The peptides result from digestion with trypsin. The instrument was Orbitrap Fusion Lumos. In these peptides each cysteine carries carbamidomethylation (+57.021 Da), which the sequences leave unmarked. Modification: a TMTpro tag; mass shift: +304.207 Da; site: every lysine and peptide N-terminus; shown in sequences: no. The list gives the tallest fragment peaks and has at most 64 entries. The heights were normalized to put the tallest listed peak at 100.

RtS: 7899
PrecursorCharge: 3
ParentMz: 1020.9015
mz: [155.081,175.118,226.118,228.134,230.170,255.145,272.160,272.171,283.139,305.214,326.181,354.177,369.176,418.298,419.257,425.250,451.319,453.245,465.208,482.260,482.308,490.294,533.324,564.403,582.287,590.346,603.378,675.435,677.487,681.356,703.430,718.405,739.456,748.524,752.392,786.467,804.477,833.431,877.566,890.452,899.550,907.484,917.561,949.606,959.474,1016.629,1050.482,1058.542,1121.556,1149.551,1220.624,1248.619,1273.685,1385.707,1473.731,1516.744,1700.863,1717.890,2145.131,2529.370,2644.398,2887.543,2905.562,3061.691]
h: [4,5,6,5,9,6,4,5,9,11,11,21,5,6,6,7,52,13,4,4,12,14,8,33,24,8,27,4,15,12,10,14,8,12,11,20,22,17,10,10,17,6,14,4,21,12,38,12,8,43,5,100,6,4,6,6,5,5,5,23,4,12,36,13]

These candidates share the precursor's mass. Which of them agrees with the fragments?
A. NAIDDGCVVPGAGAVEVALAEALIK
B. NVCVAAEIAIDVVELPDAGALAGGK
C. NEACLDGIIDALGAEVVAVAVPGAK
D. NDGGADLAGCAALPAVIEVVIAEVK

Answer: A

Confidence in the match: 0.99
Peak annotations:
| m/z | ion |
|---|---|
| 155.081 | internal-PG |
| 226.118 | internal-PGA |
| 228.134 | internal-GAV |
| 283.139 | internal-PGAG |
| 305.214 | intact tag |
| 354.177 | internal-PGAGA |
| 419.257 | b1 |
| 451.319 | y1 |
| 453.245 | internal-PGAGAV |
| 490.294 | b2 |
| 564.403 | y2 |
| 603.378 | b3 |
| 677.487 | y3 |
| 718.405 | b4 |
| 748.524 | y4 |
| 833.431 | b5 |
| 877.566 | y5 |
| 890.452 | b6 |
| 1050.482 | b7 |
| 1121.556 | a8 |
| 1149.551 | b8 |
| 1220.624 | a9 |
| 1248.619 | b9 |
| 1473.731 | b12 |
| 1700.863 | b15 |